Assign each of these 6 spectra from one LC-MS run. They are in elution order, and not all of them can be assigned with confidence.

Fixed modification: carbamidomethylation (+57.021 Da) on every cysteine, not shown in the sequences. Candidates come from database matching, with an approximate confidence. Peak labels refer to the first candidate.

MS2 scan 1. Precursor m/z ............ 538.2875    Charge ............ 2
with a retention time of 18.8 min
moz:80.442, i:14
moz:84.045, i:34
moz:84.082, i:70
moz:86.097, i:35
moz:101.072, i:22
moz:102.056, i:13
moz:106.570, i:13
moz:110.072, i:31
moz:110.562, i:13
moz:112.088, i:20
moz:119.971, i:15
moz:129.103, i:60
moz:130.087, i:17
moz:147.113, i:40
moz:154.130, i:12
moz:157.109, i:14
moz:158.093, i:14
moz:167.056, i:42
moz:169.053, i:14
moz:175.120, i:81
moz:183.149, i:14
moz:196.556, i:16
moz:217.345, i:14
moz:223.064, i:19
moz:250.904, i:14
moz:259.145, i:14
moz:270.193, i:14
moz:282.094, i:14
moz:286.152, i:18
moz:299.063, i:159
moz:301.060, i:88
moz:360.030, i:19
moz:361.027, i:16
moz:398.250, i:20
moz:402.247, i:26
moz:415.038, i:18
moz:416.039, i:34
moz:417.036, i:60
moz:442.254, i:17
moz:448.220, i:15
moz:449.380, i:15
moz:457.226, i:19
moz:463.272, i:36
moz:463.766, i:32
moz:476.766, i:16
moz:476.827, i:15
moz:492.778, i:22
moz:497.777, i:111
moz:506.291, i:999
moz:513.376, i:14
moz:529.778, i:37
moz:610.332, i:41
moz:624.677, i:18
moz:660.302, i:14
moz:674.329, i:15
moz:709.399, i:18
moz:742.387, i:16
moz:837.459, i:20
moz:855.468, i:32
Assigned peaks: 175.120: y1 +R, 402.247: y3 +VQ, 270.193: b2 +RL, 398.250: b3 +Q, 674.329: b5 +M[Oxidation]E, 157.109: y1-H2O, 158.093: y1-NH3, 286.152: y2-NH3, 742.387: y6-CH4SO, 855.468: y7-CH4SO, 610.332: b5-CH4SO, 709.399: b6-CH4SO, 837.459: b7-CH4SO, 506.291: precursor-CH4SO^2, 529.778: precursor-NH3^2, 84.045: immonium E-H2O, 86.097: immonium L/I, 101.072: immonium Q, 102.056: immonium E, 112.088: immonium R-NH3
Best candidate: RLQM[Oxidation]EVQR (0.35); none of these (0.65)

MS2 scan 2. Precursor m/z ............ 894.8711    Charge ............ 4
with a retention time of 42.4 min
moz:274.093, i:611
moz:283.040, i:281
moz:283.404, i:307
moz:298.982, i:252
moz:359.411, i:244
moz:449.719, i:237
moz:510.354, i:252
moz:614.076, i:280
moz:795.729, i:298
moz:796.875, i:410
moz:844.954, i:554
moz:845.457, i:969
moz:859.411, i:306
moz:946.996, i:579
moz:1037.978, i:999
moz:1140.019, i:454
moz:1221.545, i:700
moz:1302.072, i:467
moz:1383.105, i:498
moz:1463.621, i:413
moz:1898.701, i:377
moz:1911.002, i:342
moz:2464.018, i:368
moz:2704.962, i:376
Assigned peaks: -
Best candidate: none found

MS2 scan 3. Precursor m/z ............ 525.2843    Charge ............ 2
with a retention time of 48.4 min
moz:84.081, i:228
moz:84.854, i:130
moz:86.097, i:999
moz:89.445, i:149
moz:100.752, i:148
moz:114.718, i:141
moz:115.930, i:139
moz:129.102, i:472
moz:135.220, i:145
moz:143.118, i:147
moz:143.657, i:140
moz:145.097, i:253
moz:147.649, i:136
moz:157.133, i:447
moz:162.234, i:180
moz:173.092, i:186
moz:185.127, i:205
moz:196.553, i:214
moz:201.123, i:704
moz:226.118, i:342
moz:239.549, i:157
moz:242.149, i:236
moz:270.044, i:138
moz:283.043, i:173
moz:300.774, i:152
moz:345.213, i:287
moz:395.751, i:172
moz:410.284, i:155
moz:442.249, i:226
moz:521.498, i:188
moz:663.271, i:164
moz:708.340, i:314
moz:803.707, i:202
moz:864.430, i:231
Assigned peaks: -
Best candidate: no reliable match

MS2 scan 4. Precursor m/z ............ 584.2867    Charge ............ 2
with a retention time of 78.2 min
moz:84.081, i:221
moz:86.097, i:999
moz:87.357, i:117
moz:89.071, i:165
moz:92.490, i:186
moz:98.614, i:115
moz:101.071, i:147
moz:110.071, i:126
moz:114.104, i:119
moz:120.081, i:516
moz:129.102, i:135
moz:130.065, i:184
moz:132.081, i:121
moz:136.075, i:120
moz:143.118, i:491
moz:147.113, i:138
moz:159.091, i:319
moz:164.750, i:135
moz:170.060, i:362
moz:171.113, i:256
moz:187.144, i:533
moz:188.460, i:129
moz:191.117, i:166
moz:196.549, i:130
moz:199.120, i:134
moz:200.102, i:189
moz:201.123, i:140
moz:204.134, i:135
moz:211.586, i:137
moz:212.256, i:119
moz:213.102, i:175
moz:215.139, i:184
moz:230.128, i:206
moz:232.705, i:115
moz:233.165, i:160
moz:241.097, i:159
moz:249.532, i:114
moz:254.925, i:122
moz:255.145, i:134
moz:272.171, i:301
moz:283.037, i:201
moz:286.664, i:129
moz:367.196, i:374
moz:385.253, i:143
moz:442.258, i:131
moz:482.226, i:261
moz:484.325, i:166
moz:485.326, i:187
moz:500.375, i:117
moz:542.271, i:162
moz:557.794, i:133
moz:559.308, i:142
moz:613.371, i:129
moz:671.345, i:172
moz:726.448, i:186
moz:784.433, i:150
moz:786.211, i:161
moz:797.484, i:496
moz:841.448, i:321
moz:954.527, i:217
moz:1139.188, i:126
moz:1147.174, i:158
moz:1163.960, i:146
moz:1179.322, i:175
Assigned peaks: 147.113: y1 +K, 204.134: y2 +G, 367.196: y3 +Y, 482.226: y4 +D, 129.102: y1-H2O, 230.128: a2, 84.081: immonium K-NH3, 86.097: immonium L/I, 136.075: immonium Y, 159.091: immonium W
Best candidate: WASLVEDYGK (0.55); none of these (0.45)
Another precursor seems to contribute: AVAQALEVIPR (2+), giving 171.113: b2, 272.171: y2, 385.253: y3, 484.325: y4, 613.371: y5, 726.448: y6, 797.484: y7

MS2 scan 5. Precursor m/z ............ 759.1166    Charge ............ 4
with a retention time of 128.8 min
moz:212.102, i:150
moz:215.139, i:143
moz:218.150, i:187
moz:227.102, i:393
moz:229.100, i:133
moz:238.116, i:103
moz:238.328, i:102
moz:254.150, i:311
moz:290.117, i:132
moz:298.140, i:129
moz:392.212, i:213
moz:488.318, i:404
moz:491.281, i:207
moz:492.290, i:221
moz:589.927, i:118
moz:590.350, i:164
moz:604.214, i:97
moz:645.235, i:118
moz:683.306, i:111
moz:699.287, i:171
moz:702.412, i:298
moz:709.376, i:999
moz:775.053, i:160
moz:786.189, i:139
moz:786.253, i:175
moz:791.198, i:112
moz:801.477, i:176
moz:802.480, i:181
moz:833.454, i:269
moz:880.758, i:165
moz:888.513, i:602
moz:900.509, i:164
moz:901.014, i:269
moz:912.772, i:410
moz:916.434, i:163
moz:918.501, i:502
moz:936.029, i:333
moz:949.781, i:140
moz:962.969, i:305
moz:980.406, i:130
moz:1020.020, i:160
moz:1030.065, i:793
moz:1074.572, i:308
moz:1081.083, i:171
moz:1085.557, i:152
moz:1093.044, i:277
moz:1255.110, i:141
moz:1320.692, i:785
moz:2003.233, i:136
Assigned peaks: 218.150: y2 +AK, 392.212: y4 +SS, 491.281: y5 +V, 590.350: y6 +V, 833.454: y8 +GW, 962.969: y18^2, 1093.044: y20^2 +FI, 912.772: y25^3, 298.140: b3 +APE
Best candidate: APEPMGEHFIAESFDRGTLDGWVVSSAK (0.90)
Share of listed intensity explained: 18%
Another precursor seems to contribute: LTGMAFRVPTPNVSVVDLTVR (3+), giving 215.139: b2, 488.318: y4, 702.412: y6, 801.477: y7, 888.513: y8, 1074.572: b10

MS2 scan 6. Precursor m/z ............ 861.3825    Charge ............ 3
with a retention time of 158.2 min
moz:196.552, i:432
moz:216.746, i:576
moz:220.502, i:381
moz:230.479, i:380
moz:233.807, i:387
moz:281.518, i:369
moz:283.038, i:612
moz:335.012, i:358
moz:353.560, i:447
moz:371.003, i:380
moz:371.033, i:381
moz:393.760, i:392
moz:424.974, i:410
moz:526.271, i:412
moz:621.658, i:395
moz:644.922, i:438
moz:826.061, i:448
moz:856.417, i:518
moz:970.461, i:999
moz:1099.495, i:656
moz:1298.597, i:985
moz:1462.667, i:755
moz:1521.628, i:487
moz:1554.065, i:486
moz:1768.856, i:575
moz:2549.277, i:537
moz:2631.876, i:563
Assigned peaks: 856.417: y6, 970.461: y7 +N, 1099.495: y8 +E, 1298.597: y10 +AQ
Best candidate: [Acetyl]-MDFNGTWQVYAQENYEEFLR (0.60); none of these (0.40)

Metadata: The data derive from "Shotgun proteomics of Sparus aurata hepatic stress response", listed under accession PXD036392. The origin of the sample is Sparus aurata. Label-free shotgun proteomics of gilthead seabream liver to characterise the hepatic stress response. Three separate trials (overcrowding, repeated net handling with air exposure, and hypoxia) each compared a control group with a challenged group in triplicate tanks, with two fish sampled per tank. Sample conditions: material: liver; trial: overcrowding; time: 54 days. Peptides were produced with trypsin as the protease. Which instrument? Q Exactive.